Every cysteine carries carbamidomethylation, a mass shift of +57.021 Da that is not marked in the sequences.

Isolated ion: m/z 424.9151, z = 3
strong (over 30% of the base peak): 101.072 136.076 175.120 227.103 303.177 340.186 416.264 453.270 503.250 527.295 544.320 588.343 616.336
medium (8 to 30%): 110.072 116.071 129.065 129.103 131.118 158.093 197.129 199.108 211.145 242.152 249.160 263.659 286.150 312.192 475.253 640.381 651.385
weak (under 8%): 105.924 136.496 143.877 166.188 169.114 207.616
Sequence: LPEIYIQLQR (0.98)
Modified residues: none; Molecular formula: C59H97N15O16; Calculated monoisotopic mass: 1271.7238 Da; Precursor error: -0.2 ppm; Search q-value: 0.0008; From protein: EH domain-containing protein 4 (EHD4, Q9H223); Residues: 338-347; Species: Homo sapiens; Neutral mass: 1271.723 Da
Peaks accounted for:
101.072	imm Q
136.076	imm Y
158.093	y1-NH3
175.120	y1
199.108	int. PE-CO
211.145	b2
227.103	int. PE
242.152	int. IQ
286.150	y2-NH3
303.177	y2
312.192	a3
340.186	b3
416.264	y3
453.270	b4
503.250	int. PEIY
527.295	y4-NH3
544.320	y4
588.343	a5
616.336	b5
640.381	y5-NH3

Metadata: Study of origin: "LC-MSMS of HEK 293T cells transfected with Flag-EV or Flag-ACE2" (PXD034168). Derived from Homo sapiens. Experimental condition: strain: HEK293T; material: cell lysate; genotype: Flag empty vector; treatment: bait: none (Flag empty vector control); extract: anti-FLAG M2 immunoprecipitation, whole gel lane. Cleaved with trypsin. The peptide ions were fragmented by HCD; the mass spectrometer was Q Exactive HF.